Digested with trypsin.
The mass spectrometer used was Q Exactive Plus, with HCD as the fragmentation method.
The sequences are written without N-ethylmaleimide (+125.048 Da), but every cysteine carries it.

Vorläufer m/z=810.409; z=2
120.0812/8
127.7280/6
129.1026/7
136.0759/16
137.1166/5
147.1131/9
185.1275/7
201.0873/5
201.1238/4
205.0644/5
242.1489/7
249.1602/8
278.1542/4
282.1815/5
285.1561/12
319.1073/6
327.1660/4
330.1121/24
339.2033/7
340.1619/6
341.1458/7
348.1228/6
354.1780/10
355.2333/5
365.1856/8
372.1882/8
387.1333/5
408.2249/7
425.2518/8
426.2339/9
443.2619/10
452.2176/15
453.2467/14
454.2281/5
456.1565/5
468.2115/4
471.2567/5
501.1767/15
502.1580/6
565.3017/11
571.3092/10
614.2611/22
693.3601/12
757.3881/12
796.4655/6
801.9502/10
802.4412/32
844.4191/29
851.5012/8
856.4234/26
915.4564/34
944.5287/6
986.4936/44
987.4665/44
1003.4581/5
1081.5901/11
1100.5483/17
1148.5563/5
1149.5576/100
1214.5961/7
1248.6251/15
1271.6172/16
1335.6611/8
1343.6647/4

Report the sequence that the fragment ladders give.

The precursor, m/z 810.409 with charge state 2+, has neutral mass 1618.803 Da.

y series, reading in from the C-terminus, initial value water plus a proton (19.018):
y1 185.1275: +166.1097 = R(+10.01)
y2 242.1489: +57.0214 = G
y3 355.2333: +113.0844 = L/I
y5 571.3092: +216.0759 = a gap consistent with D + T, or E + S
y6 757.3881: +186.0789 = W
y7 844.4191: +87.0310 = S
y8 915.4564: +71.0373 = A
y9 986.4936: +71.0372 = A
y10 1149.5576: +163.0640 = Y
y11 1248.6251: +99.0675 = V
y12 1335.6611: +87.0360 = S
MH+ minus the last y ion: 284.15 = a gap consistent with Q + R

The b-ion series, read from the N-terminus, with a start of 1.007 (one proton):
b? 285.1561: +284.1488 = a gap consistent with Q + R
b? 372.1882: +87.0321 = S
b? 471.2567: +99.0685 = V

Result: {284.1488}SVYAASW{216.0759}LGR(+10), incomplete where a mass is shown. Any L could be I.

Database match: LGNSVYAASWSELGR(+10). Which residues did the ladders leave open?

284.1488 Da is LGN, whose residues add up to 284.148.
216.0759 Da is SE, whose residues add up to 216.075.
Calculated mass 1618.798 Da; observed 1618.803 Da.

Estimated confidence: firm, 99%
Peak identities:
- y10, 1149.5576
- y9, 986.4936
- y8, 915.4564
- y7, 844.4191
- Y immonium, 136.0759
- y11, 1248.6251
- b5-18, 453.2467
- y6, 757.3881
- b3, 285.1561
- b4-18, 354.1780
- y5, 571.3092
- a5, 443.2619
- b4, 372.1882
- y12, 1335.6611
- y2, 242.1489
- y1, 185.1275
- b5, 471.2567
- y3, 355.2333
- b5-17, 454.2281